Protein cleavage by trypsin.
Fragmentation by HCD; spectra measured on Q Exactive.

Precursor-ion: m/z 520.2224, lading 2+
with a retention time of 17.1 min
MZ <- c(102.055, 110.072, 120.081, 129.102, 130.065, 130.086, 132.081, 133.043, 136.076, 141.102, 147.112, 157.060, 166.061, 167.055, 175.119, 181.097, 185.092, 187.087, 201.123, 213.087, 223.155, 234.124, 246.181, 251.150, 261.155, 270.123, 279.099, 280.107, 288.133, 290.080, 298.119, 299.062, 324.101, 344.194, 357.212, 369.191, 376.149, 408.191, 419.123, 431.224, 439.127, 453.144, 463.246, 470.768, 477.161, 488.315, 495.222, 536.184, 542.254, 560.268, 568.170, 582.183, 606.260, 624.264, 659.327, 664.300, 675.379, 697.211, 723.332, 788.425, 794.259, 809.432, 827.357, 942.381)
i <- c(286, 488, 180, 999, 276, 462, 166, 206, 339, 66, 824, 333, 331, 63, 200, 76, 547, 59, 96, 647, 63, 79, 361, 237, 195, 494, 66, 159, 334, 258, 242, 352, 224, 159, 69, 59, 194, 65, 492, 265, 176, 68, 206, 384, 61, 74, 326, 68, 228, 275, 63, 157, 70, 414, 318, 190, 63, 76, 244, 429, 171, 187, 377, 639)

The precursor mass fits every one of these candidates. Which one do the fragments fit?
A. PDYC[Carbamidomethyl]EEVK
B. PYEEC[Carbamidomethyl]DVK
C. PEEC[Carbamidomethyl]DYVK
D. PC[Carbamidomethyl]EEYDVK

Chosen: A (PDYC[Carbamidomethyl]EEVK). How many b and y ions does each candidate match? 9 for A, 4 for B, 4 for C and 4 for D.

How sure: 0.99
Interpreted peaks:
| m/z | ion |
|---|---|
| 147.112 | y(1) |
| 246.181 | y(2) |
| 664.300 | y(5) |
| 827.357 | y(6) |
| 942.381 | y(7) |
| 213.087 | b(2) |
| 376.149 | b(3) |
| 536.184 | b(4) |
| 794.259 | b(6) |
| 129.102 | y(1)-H2O |
| 130.086 | y(1)-NH3 |
| 357.212 | y(3)-H2O |
| 185.092 | a(2) |
| 419.123 | int(C[Carbamidomethyl]EE) |
| 439.127 | int(DYC[Carbamidomethyl]) |
| 453.144 | int(YC[Carbamidomethyl]E) |
| 568.170 | int(DYC[Carbamidomethyl]E) |
| 582.183 | int(YC[Carbamidomethyl]EE) |
| 102.055 | imm(E) |
| 133.043 | imm(C(cam)) |
| 136.076 | imm(Y) |